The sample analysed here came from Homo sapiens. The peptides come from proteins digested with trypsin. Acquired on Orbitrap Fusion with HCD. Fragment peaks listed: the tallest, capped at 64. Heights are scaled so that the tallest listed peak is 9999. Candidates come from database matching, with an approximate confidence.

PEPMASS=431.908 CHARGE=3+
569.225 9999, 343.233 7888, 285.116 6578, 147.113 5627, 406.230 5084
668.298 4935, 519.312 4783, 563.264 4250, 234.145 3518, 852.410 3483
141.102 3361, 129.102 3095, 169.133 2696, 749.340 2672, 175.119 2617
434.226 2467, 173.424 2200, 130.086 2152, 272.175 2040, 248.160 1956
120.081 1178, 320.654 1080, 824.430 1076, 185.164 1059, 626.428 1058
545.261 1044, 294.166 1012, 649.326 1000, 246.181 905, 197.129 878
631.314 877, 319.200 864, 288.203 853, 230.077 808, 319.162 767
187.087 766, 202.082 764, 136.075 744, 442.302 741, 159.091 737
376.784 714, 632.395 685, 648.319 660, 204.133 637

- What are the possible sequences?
  1. RHC[+57.0215]DVLAVPVK | very high, 99%

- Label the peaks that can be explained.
  129.102 is y1-H2O, 130.086 is y1-NH3, 147.113 is y1, 169.133 is int(VP-CO), 197.129 is int(VP), 246.181 is y2, 285.116 is b4++, 294.166 is b2, 343.233 is y3, 442.302 is y4, 569.225 is b4, 626.428 is y6, 668.298 is b5, 852.410 is b7

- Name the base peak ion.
  Ion: b4. m/z: 569.225. Corresponds to the first 4 residues (RHCD), charge 1+.

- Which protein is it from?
  Zinc finger CCHC domain-containing protein 3 (ZCCHC3, Q9NUD5), residues 275 to 285.

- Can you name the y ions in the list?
  y1, y2, y3, y4 and y6.